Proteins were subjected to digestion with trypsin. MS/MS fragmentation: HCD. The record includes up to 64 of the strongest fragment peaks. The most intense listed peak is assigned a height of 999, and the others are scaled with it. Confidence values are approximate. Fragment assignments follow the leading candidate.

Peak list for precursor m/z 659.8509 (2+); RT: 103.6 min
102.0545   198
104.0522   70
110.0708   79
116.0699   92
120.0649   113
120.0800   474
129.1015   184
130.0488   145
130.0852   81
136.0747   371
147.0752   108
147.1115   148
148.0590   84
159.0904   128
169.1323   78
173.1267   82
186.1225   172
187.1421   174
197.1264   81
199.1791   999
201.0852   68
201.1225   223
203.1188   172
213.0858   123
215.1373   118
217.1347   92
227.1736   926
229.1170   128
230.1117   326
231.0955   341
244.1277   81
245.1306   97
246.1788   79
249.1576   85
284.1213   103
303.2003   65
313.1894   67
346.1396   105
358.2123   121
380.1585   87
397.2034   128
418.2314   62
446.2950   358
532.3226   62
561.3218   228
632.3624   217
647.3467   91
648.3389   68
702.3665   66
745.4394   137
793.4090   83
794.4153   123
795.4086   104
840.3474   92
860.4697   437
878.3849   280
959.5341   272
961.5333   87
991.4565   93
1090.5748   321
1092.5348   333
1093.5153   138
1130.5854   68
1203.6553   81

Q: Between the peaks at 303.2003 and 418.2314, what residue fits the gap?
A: Between the peaks lies a gap of 115.0311, matching aspartate (D), for which the residue mass is 115.0269.

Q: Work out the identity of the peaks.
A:
- M immonium, 104.0522
- y_1-H2O, 129.1015
- y_1-NH3, 130.0852
- y_1, 147.1115
- a_2, 199.1791
- b_2, 227.1736
- y_2, 246.1788
- y_3, 303.2003
- DVM internal, 346.1396
- y_4, 418.2314
- y_6, 648.3389
- y_8, 878.3849

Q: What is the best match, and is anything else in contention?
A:
* LLTIDDVMDGVK - 99%

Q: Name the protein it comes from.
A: Urease subunit gamma (ureA, A0ABX6J7Y0), residues 63 to 74.

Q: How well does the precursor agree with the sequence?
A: Against the calculated m/z of 659.8498, the error is +1.7 ppm.

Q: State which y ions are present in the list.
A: y1, y2, y3, y4, y6 and y8.